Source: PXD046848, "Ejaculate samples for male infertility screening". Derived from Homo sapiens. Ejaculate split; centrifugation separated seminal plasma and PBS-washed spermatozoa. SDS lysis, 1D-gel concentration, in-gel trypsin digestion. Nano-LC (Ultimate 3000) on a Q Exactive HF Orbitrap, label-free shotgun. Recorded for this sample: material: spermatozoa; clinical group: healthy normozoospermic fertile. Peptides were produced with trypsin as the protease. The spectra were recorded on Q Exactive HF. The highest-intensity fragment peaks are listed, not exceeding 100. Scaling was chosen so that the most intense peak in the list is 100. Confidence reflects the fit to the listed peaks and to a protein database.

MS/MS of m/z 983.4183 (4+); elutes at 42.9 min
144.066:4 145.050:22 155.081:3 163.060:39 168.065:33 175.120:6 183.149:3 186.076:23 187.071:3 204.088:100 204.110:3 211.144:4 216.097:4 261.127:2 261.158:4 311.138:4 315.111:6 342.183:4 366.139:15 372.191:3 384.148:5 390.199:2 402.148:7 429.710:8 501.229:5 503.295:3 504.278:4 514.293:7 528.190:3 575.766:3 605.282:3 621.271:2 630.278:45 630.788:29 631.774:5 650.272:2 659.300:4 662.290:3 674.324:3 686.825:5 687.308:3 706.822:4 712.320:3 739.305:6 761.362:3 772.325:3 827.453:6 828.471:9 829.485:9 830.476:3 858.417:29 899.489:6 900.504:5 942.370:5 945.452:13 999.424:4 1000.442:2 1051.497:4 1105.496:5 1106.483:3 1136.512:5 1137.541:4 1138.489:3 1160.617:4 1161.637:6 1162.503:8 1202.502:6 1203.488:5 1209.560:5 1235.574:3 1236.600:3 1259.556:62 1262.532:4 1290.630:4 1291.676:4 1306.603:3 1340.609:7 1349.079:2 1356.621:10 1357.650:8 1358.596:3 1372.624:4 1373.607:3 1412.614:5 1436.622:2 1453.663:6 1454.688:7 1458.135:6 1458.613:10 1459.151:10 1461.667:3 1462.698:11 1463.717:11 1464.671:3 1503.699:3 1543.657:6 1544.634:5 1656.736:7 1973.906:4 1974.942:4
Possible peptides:
1. N(+1216.42)ETQHEPYPLMLPGC(+57.02)SPSC(+57.02)PLER via the M+2 peak, probability 90%
PTMs: an N-glycan of composition HexNAc2Hex5 on N1, carbamidomethylation on C15 and carbamidomethylation on C19
Elemental formula: C161H254N34O73S3
Monoisotopic mass: 3927.6371 Da
Matched intensity: 57%
Backbone bonds with an ion: 13 of 22
Organism: Homo sapiens
Observed mass: 3929.644 Da (M+2 peak)
Residues whose order the peaks leave open: N1-E6, P7-Y8, P9-L10, P20-E22
Assignments:
175.120 → y1
514.293 → y4
674.324 → y5
761.362 → y6
858.417 → y7
429.710 → y7²⁺
945.452 → y8
1105.496 → y9
1162.503 → y10
1259.556 → y11
630.278 → y11²⁺
1372.624 → y12
686.825 → y12²⁺
1503.699 → y13
1973.906 → y17
739.305 → b6
999.424 → b8
1209.560 → b10
605.282 → b10²⁺
1340.609 → b11
1453.663 → b12
621.271 → y11-H2O²⁺
662.290 → b11-NH3²⁺
216.097 → a2
144.066 → HexNAc fragment oxonium
168.065 → HexNAc-2H2O oxonium
186.076 → HexNAc-H2O oxonium
204.088 → HexNAc oxonium
366.139 → HexHexNAc oxonium
528.190 → Hex2HexNAc oxonium
1356.621 → Y0²⁺
1458.135 → Y1²⁺
155.081 → int. PG
183.149 → int. PL-CO
211.144 → int. PL
261.127 → int. PY
315.111 → int. PGC(+57.02)
342.183 → int. PLM
402.148 → int. PGC(+57.02)S